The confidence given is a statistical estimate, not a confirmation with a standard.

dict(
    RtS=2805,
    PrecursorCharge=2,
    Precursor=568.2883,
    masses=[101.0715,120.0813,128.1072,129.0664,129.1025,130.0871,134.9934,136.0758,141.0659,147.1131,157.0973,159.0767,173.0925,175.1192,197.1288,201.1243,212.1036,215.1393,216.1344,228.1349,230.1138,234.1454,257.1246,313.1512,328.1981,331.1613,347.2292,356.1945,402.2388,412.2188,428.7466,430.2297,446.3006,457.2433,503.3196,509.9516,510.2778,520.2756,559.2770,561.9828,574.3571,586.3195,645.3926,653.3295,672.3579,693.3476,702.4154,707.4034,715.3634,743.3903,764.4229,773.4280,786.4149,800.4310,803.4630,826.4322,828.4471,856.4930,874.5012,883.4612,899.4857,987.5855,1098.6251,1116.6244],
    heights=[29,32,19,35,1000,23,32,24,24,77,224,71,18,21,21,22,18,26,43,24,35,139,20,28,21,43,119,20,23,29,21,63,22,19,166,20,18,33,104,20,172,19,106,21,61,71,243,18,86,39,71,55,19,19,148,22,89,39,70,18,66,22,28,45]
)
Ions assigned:
101.0715  a(1)
120.0813  F immonium
175.1192  y(1)
257.1246  b(3)
559.2770  parent-H2O++
693.3476  y(5)
Top candidate: QGASVGQFWR
Match confidence: 0.90
Also possible: nothing close
Modified residues: none | Chemical formula: C51H74N16O14 | Calculated monoisotopic mass: 1134.5570 Da | Backbone bonds with an ion: 3 of 9 | Protein: Sugar phosphate isomerase/epimerase family protein (KB449_03410, A0ABT6TCF2) | Location: 112-121 | Observed mass: 1134.562 Da | Residues whose order the peaks leave open: Q1-A3, S4-V5, G6-W9

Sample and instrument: organism=Cohnella sp. Cleaved with trypsin. The instrument in this experiment was Q Exactive HF; ions were fragmented by HCD.